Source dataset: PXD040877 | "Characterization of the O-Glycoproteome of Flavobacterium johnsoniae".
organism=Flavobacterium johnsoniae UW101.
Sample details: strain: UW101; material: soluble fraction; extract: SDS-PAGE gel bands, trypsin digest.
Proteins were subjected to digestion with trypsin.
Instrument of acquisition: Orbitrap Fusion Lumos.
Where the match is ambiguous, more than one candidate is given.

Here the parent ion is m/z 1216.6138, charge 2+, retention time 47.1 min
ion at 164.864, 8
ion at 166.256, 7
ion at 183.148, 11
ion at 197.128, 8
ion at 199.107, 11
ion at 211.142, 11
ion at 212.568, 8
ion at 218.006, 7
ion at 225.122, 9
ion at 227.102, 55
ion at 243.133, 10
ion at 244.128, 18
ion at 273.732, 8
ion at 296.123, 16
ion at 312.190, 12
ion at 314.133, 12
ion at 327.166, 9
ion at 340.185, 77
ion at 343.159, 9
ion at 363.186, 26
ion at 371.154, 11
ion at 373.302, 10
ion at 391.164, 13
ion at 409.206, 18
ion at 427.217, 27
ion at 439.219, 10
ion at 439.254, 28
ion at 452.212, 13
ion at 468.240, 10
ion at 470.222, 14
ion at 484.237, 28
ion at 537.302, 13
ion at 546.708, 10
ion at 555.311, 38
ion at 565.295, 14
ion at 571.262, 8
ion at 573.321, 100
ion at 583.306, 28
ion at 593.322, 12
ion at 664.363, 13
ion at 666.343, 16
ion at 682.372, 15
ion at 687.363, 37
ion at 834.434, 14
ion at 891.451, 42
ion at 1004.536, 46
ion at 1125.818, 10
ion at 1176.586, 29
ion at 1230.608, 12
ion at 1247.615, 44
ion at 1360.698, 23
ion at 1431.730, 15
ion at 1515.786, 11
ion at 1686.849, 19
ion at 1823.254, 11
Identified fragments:
ion	m/z
int PL-CO	183.148
int PE-CO	199.107
int PL	211.142
int EL-H2O	225.122
int PE	227.102
int EL	243.133
b3	244.128
int SPE-H2O	296.123
int PLT	312.190
int SPE	314.133
int PEL	340.185
int GDLG	343.159
y3	363.186
int GSPE	371.154
int TAM[+15.9949]A	391.164
int SPEL	427.217
int PELV	439.254
b5-H2O	452.212
b5	470.222
y5-H2O	555.311
b6-H2O	565.295
y5	573.321
b6	583.306
b7-H2O	664.363
b7	682.372
y6	687.363
y7	834.434
y8	891.451
y9	1004.536
y11	1176.586
y12	1247.615
y13	1360.698
y14	1431.730
y17-CH4SO	1686.849
Candidates, best first:
1. VGSPELVTAM[+15.9949]AIAGDLGFNPLTDK | 99%
Monoisotopic mass: 2431.2305 Da
Precursor error: -7.2 ppm
Explained intensity: 79%
Cleavages seen: 14 of 23
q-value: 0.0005
Protein match: Aconitate hydratase A (Fjoh_1952, A5FII8)
Protein positions: 475-498
Protein's organism: Flavobacterium johnsoniae
Measured neutral mass: 2431.213 Da
Specificity: one end was not made by the enzyme